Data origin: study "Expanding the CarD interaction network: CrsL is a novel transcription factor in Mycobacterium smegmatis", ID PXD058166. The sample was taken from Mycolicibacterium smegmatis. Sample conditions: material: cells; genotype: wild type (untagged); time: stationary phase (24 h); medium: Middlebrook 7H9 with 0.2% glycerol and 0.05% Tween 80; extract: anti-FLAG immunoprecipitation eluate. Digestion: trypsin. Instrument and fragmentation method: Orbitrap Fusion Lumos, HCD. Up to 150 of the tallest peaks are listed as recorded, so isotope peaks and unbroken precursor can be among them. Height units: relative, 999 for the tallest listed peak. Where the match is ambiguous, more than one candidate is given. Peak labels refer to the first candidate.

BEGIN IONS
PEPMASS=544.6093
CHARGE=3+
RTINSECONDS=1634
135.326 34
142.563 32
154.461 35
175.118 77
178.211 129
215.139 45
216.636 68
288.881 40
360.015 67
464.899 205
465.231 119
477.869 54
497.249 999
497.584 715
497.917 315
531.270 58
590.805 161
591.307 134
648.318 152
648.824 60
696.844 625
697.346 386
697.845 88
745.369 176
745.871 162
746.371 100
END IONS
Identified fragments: y1 +R = 175.12; y3(2+) +TR = 216.64; y11(2+) = 590.81; y12(2+) +D = 648.32; y13(2+) +P = 696.84; y13(3+) = 464.90; y14(2+) +P = 745.37; y14(3+) = 497.25; y13(3+) 13C = 465.23; y14(3+) 13C = 497.58; y14(3+) 13C2 = 497.92; y11(2+) 13C = 591.31; y12(2+) 13C = 648.82; y13(2+) 13C = 697.35; y13(2+) 13C2 = 697.85; y14(2+) 13C = 745.87; y14(2+) 13C2 = 746.37
Peptide call: AAPPDAAGSISFDTRR
Match probability: 0.90
Chemical formula: C69H110N22O24
Monoisotopic mass: 1630.8063 Da
Share of listed intensity explained: 90%
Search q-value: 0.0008
Observed mass: 1630.806 Da
Residues whose order the peaks leave open: A6-D13, T14-R15